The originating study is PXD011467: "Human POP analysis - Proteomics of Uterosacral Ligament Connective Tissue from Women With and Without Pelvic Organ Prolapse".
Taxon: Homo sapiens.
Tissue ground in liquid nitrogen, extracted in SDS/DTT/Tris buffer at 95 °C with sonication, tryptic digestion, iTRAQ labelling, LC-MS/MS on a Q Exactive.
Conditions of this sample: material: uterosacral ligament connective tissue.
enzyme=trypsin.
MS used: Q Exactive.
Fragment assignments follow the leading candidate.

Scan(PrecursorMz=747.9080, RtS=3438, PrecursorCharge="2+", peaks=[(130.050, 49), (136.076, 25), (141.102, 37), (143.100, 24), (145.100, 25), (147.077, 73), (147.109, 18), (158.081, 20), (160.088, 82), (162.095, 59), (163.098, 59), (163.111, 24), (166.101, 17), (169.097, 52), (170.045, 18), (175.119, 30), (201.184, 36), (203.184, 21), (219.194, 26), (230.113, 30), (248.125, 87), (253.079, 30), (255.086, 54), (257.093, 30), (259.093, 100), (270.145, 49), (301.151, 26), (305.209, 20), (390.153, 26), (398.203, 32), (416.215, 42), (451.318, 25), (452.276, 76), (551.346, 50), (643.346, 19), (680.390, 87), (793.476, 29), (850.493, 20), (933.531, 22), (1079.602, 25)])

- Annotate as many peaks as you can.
  y1-17 130.050; internal-PA-28 141.102; y1 147.077; internal-PA 169.097; y2-18 230.113; y2 248.125; internal-PAT 270.145; y3-18 301.151; y4-18 398.203; y4 416.215; b1 452.276; b2 551.346; b3 680.390; b4 793.476; b5 850.493; b6-18 933.531; b7 1079.602

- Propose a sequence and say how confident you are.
  (itraq8)-FVELGTQPATQ
Assignment confidence: 0.99
Lower-ranked matches: none

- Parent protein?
  Apolipoprotein A-II (APOA2, P02652), residues 90 to 100.

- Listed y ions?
  y1, y2 and y4.

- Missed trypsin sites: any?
  None.

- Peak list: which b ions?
  b1, b2, b3, b4, b5 and b7.